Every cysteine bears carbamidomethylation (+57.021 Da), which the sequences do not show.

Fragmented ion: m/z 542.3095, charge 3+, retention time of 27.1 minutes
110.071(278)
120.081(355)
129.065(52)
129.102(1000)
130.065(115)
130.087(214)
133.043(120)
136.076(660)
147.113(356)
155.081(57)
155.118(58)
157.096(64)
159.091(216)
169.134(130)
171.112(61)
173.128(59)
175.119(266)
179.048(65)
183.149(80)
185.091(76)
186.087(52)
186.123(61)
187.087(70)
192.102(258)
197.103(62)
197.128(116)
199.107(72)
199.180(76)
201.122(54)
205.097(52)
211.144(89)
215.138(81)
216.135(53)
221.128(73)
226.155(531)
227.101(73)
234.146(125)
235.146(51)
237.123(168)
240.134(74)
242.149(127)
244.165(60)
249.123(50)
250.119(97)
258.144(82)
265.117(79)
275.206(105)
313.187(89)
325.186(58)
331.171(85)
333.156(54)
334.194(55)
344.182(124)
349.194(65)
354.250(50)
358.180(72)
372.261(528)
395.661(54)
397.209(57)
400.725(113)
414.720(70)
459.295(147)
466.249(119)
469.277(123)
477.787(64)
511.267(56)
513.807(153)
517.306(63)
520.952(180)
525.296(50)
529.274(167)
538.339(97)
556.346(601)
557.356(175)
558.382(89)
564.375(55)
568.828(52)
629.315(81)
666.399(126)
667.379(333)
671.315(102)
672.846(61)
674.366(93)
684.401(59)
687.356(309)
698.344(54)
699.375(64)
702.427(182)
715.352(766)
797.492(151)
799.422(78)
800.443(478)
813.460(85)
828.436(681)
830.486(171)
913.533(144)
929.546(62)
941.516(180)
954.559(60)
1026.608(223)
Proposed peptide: SSRPTWIIQPSPKK
How sure: 99%
Molecular formula: C74H121N21O20
Calculated monoisotopic mass: 1623.9097 Da
Precursor mass error: -1.8 ppm
Bond coverage: 10 of 13
Residues whose order the peaks leave open: S1-R3, P4-T5
Peak identities: 129.102 (y1-18); 715.352 (b6); 828.436 (b7); 556.346 (y5); 372.261 (y3); 800.443 (a7); 147.113 (y1); 667.379 (y6-17); 687.356 (a6); 159.091 (imm(W)); 130.087 (y1-17); 941.516 (b8); 529.274 (b5); 797.492 (y7); 459.295 (y4); 666.399 (y6-18); 275.206 (y2); 538.339 (y5-18); 313.187 (int SPK); 331.171 (b3); 358.180 (b6(2+)); 414.720 (b7(2+)); 684.401 (y6); 511.267 (b5-18); 334.194 (y6-17(2+)); 354.250 (y3-18)

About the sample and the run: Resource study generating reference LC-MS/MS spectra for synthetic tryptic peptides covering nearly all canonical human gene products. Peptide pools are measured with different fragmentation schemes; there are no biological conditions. Peptide fragmentation: HCD. Source: synthetic peptides.